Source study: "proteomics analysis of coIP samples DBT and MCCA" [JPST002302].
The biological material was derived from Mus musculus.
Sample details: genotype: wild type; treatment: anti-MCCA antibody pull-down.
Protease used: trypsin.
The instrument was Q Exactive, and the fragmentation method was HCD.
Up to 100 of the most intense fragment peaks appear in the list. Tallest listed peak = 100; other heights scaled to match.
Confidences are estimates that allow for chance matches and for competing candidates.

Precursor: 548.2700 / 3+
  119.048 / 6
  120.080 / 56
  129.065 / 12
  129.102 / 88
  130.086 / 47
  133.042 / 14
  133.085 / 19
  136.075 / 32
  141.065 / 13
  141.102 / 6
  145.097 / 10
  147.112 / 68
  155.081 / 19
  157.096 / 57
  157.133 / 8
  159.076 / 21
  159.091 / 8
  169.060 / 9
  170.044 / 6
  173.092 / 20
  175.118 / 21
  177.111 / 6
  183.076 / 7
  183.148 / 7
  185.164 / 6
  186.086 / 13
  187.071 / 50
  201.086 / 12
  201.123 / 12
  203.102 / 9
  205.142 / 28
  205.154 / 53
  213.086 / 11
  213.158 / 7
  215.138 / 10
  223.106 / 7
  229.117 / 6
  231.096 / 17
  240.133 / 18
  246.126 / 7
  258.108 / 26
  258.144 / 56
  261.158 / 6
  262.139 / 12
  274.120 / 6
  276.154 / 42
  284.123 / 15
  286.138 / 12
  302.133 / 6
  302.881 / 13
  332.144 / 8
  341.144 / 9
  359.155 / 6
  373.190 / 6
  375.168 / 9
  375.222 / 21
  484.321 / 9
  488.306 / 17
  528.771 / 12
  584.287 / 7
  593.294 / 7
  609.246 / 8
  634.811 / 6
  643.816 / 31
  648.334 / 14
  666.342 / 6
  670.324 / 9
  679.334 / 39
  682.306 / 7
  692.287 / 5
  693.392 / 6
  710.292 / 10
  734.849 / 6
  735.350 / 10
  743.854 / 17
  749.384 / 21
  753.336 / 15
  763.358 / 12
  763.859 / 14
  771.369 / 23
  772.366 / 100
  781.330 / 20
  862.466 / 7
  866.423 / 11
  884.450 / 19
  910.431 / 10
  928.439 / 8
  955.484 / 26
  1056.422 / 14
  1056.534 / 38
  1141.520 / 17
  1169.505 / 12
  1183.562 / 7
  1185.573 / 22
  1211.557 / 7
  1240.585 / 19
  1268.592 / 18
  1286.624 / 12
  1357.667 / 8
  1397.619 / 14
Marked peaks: y1 147.112; y2 276.154; y3 375.222; y4 488.306; y5 648.334; y6 749.384; y7 862.466; y10 1185.573; y10++ 593.294; y11 1286.624; y11++ 643.816; y12 1357.667; y12++ 679.334; y13++ 743.854; y14++ 772.366; b2 157.096; b3 286.138; b6 609.246; b7 710.292; b8 781.330; y1-NH3 130.086; y10-H2O++ 584.287; y11-H2O++ 634.811; y12-H2O++ 670.324; y13-H2O++ 734.849; y14-H2O++ 763.358; y14-NH3++ 763.859; b7-H2O 692.287; a2 129.102; a3 258.144; a8 753.336; internal AT-CO 145.097; internal AT-H2O 155.081; internal GE-CO 159.076; internal GE-H2O 169.060; internal AT 173.092; internal EA-H2O 183.076; internal LV-CO 185.164; internal GE 187.071; internal EA 201.086; internal VE-CO 201.123; internal LV 213.158; internal LT 215.138; internal VE 229.117; internal C(cam)L-CO 246.126; internal GEA 258.108; internal C(cam)L 274.120; internal EAT-H2O 284.123; internal EAT 302.133; internal GEAT 359.155; internal C(cam)LV 373.190; internal LTC(cam) 375.168; imm C(cam) 133.042; y13-H2O++ M+1 735.350
Call: VGEATETALTC(cam)LVEK + a sodium ion in place of a proton (+21.982 Da) (site open) [90%]
Precursor neutral mass: 1641.788 Da